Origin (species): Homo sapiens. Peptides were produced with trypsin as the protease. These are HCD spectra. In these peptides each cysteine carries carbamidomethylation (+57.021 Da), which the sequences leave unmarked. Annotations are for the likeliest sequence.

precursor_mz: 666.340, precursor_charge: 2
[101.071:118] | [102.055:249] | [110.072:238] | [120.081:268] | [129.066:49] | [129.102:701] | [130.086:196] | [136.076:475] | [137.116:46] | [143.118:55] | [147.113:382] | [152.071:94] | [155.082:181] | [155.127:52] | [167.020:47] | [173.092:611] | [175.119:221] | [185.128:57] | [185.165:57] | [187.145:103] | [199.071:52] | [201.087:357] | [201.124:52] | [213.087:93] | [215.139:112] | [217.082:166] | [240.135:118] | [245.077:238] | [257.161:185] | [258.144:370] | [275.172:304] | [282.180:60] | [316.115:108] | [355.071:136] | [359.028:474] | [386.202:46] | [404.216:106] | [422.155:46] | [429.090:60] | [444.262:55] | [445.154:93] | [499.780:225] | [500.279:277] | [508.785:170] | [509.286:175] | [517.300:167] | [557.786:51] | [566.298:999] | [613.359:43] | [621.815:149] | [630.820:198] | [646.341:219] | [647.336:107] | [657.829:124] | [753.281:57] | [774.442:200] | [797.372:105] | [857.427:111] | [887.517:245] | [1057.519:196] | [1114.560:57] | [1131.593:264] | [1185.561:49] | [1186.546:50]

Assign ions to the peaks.
y1 147.113, y2 275.172, y3 404.216, y4 517.300, y5 646.341, y6 774.442, y7 887.517, y7(2+) 444.262, y8(2+) 508.785, y9 1131.593, y9(2+) 566.298, y10(2+) 630.820, b2 201.087, b3 316.115, b4 445.154, b9 1057.519, b10 1185.561, y1-H2O 129.102, y1-NH3 130.086, y2-H2O 257.161, y2-NH3 258.144, y3-H2O 386.202, y4-NH3 500.279, y8-H2O(2+) 499.780, y9-NH3 1114.560, y9-NH3(2+) 557.786, y10-H2O(2+) 621.815, b7-H2O 797.372, a2 173.092, precursor-NH3(2+) 657.829, int EN[Deamidated]-CO 217.082, int EN[Deamidated] 245.077, Q immonium 101.071, E immonium 102.055, y8(2+) M+1 509.286

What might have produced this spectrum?
  AEN[Deamidated]ELKELEQK (very strong)

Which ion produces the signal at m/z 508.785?
Ion y8(2+) is the peak at m/z 508.785: the last 8 residues (ELKELEQK), charge 2+.

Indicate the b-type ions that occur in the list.
b2, b3, b4, b9 and b10.